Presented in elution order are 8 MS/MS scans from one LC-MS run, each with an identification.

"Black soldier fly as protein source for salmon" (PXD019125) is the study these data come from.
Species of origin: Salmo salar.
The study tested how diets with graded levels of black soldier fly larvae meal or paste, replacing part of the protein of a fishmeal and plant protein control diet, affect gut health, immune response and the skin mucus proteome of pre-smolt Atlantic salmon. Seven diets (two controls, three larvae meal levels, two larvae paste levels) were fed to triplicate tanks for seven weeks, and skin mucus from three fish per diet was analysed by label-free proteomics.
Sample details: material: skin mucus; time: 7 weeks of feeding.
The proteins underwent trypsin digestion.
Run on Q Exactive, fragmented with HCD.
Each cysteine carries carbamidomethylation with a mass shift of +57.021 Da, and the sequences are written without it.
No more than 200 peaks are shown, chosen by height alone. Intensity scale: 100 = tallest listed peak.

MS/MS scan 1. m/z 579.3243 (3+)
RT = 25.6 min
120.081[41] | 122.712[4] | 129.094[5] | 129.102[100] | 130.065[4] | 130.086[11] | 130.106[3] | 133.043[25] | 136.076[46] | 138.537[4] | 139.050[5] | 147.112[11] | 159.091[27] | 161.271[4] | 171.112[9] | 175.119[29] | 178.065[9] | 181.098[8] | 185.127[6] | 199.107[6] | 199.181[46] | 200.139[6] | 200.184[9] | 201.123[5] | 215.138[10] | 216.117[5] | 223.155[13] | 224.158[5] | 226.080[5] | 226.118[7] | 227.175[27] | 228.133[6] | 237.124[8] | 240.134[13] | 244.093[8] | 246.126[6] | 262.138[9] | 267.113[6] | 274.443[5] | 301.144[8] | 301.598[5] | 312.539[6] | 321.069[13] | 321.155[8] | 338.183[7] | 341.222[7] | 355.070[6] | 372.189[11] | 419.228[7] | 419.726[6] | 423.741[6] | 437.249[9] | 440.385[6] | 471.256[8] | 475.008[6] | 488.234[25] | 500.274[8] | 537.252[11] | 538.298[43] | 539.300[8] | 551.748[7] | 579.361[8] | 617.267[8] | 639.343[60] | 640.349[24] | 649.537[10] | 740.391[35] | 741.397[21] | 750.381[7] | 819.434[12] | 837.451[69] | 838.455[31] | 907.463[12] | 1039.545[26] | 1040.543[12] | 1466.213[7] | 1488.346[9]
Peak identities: [(175.119, "y1"), (338.183, "y2"), (437.249, "y3"), (538.298, "y4"), (639.343, "y5"), (740.391, "y6"), (837.451, "y7"), (419.228, "y7 2+"), (1039.545, "y9"), (227.175, "b2"), (341.222, "b3"), (321.155, "y2-NH3"), (819.434, "y7-H2O"), (199.181, "a2"), (171.112, "int. TP-CO"), (181.098, "int. TP-H2O"), (199.107, "int. TP"), (200.139, "int. LN-CO"), (201.123, "int. VT"), (226.080, "int. NE-H2O"), (228.133, "int. LN"), (244.093, "int. NE"), (372.189, "int. NEK"), (471.256, "int. NEKV"), (500.274, "int. PTTTV"), (136.076, "immonium Y"), (200.184, "a2 13C"), (419.726, "y7 2+ 13C"), (539.300, "y4 13C"), (640.349, "y5 13C"), (741.397, "y6 13C"), (838.455, "y7 13C"), (1040.543, "y9 13C")]
First choice: ILNEKVTTPTTTVYR
Probability correct: 0.99
Other candidates: none close
Cleavages seen: 10 of 14; Precursor neutral mass: 1734.951 Da

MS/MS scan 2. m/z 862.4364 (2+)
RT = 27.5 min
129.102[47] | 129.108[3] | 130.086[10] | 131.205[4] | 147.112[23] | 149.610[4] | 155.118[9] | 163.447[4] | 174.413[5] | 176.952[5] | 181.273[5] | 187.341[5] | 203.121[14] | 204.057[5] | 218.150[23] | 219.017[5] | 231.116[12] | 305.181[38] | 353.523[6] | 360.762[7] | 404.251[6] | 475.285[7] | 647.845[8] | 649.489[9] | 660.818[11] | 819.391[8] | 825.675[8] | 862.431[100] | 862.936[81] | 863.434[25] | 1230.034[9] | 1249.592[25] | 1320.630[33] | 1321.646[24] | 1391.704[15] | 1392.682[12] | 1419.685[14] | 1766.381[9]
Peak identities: [(147.112, "y1"), (218.150, "y2"), (305.181, "y3"), (404.251, "y4"), (475.285, "y5"), (231.116, "b2"), (1249.592, "b10"), (1320.630, "b11"), (660.818, "b11 2+"), (1419.685, "b12"), (129.102, "y1-H2O"), (130.086, "y1-NH3"), (203.121, "a2"), (1391.704, "a12"), (862.431, "p 2+"), (862.936, "p 2+ 13C"), (863.434, "p 2+ 13C2")]
First choice: VMAEIREQYEAVSAK
Probability correct: 0.90
Other candidates: none close
Cleavages seen: 6 of 14; Precursor neutral mass: 1722.858 Da

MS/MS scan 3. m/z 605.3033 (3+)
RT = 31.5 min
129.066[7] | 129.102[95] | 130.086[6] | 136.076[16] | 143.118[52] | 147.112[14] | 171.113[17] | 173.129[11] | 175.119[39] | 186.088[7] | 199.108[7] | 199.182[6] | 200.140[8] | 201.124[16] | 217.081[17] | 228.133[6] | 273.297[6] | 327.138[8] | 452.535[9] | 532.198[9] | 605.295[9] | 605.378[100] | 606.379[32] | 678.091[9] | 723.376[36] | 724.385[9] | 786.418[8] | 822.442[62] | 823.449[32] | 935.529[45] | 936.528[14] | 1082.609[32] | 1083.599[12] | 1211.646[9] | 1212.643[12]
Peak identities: [(175.119, "y1"), (723.376, "y5"), (822.442, "y6"), (935.529, "y7"), (1082.609, "y8"), (1211.646, "y9"), (201.124, "b2"), (173.129, "a2"), (217.081, "int. ES"), (136.076, "immonium Y"), (724.385, "y5 13C"), (823.449, "y6 13C"), (936.528, "y7 13C"), (1212.643, "y9 13C")]
First choice: ISGESEEFIVEQYKR
Probability correct: 0.99
Other candidates: none close
Cleavages seen: 7 of 14; Precursor neutral mass: 1812.888 Da

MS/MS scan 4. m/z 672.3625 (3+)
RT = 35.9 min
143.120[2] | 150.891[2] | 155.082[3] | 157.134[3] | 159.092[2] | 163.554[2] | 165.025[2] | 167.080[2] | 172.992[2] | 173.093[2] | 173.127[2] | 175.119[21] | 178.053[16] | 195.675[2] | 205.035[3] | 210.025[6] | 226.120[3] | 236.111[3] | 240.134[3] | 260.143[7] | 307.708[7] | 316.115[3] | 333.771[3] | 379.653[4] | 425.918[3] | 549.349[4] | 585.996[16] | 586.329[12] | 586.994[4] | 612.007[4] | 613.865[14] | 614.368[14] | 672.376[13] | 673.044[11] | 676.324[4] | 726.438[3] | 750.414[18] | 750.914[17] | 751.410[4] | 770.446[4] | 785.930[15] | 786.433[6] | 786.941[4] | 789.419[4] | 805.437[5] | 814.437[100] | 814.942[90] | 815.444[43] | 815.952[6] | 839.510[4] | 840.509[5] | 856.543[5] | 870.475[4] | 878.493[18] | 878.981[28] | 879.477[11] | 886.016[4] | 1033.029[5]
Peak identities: [(175.119, "y1"), (307.708, "y5 2+"), (856.543, "y7"), (549.349, "y10 2+"), (613.865, "y11 2+"), (750.414, "y14 2+"), (785.930, "y15 2+"), (814.437, "y16 2+"), (878.493, "y17 2+"), (585.996, "y17 3+"), (726.438, "y6-NH3"), (839.510, "y7-NH3"), (805.437, "y16-H2O 2+"), (260.143, "int. MK"), (316.115, "int. DEA"), (586.329, "y17 3+ 13C"), (614.368, "y11 2+ 13C"), (750.914, "y14 2+ 13C"), (751.410, "y14 2+ 13C2"), (786.433, "y15 2+ 13C"), (786.941, "y15 2+ 13C2"), (814.942, "y16 2+ 13C"), (815.444, "y16 2+ 13C2"), (815.952, "y16 2+ 13C3")]
First choice: GAMKGAGTDEAAVIEVLARR
Probability correct: 0.90
Other candidates: none close
Cleavages seen: 9 of 19; Organism: Salmo salar; Precursor neutral mass: 2014.066 Da

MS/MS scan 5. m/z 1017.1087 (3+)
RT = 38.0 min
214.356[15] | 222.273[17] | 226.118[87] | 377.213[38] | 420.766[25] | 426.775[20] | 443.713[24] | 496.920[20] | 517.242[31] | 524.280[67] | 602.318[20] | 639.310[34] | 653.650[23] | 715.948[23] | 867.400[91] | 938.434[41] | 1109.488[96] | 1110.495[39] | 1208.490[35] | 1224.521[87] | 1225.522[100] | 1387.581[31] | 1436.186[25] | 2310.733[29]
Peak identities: [(377.213, "y3"), (524.280, "y4"), (639.310, "y5"), (867.400, "y7"), (938.434, "y8"), (1109.488, "y10"), (1224.521, "y11"), (1387.581, "y12"), (226.118, "int. PQ"), (517.242, "int. PQYQ"), (1110.495, "y10 13C"), (1225.522, "y11 13C")]
First choice: LSPQYQGQVCGLCGNYDGNANNDFTTR
Probability correct: 0.90
Other candidates: none close
Cleavages seen: 8 of 26; Organism: Salmo salar; Precursor neutral mass: 3048.304 Da

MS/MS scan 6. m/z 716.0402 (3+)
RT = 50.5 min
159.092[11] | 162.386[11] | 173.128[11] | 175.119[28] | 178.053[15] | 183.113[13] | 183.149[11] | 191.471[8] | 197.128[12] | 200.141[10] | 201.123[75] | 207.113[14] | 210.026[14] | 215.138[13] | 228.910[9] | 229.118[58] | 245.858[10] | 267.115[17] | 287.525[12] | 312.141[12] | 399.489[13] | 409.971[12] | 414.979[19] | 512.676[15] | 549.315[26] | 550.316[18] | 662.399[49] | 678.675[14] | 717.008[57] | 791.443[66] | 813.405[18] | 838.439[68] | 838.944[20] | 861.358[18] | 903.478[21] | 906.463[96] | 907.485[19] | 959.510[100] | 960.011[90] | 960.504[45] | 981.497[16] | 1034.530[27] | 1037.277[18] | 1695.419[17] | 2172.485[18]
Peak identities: [(175.119, "y1"), (549.315, "y4"), (662.399, "y5"), (791.443, "y6"), (906.463, "y7"), (1034.530, "y8"), (838.439, "y14 2+"), (959.510, "y16 2+"), (229.118, "b2"), (981.497, "b9-H2O"), (201.123, "a2"), (550.316, "y4 13C"), (838.944, "y14 2+ 13C"), (960.011, "y16 2+ 13C")]
First choice: VELEARVDSLQDEINFLR
Probability correct: 0.90
Other candidates: none close
Cleavages seen: 8 of 17; Organism: Salmo salar; Precursor neutral mass: 2145.099 Da

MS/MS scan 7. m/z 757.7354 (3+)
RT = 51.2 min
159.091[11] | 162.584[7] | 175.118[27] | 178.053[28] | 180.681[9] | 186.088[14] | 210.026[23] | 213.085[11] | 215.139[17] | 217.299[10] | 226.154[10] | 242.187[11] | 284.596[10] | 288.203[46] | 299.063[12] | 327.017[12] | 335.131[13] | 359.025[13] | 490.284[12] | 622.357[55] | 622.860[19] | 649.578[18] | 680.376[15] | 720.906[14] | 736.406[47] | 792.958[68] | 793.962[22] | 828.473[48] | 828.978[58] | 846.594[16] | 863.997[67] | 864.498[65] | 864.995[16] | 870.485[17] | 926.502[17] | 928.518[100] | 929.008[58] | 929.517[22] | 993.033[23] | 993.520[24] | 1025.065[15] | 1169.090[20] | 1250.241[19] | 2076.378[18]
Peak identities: [(175.118, "y1"), (288.203, "y2"), (622.357, "y11 2+"), (736.406, "y13 2+"), (792.958, "y14 2+"), (828.473, "y15 2+"), (863.997, "y16 2+"), (928.518, "y17 2+"), (993.033, "y18 2+"), (186.088, "b3"), (622.860, "y11 2+ 13C"), (828.978, "y15 2+ 13C"), (864.498, "y16 2+ 13C"), (864.995, "y16 2+ 13C2")]
First choice: GAGTEEAALIDILASRTNAEIR
Probability correct: 0.90
Other candidates: none close
Cleavages seen: 10 of 21; Organism: Salmo salar; Precursor neutral mass: 2270.184 Da

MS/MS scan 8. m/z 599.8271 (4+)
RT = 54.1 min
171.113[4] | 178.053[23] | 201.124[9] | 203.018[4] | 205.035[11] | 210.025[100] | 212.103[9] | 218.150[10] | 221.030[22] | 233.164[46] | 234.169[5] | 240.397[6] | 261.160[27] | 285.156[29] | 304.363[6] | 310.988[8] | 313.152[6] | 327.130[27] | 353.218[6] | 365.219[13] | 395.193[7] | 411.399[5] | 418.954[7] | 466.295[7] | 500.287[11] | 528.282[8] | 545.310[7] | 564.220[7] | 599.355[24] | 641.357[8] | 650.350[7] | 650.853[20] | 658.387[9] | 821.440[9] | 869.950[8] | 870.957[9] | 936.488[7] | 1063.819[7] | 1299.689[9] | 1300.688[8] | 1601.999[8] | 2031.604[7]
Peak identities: [(218.150, "y2"), (365.219, "y3"), (1299.689, "y11"), (650.350, "y11 2+"), (869.950, "y15 2+"), (261.160, "b2"), (545.310, "b5"), (658.387, "b6"), (201.124, "y2-NH3"), (528.282, "b5-NH3"), (641.357, "b6-NH3"), (233.164, "a2"), (285.156, "int. IGN"), (327.130, "int. PND"), (234.169, "a2 13C"), (1300.688, "y11 13C")]
First choice: LFIGNLPNDISDDTFKKLFAK
Probability correct: 0.90
Other candidates: none close
Cleavages seen: 6 of 20; Precursor neutral mass: 2395.279 Da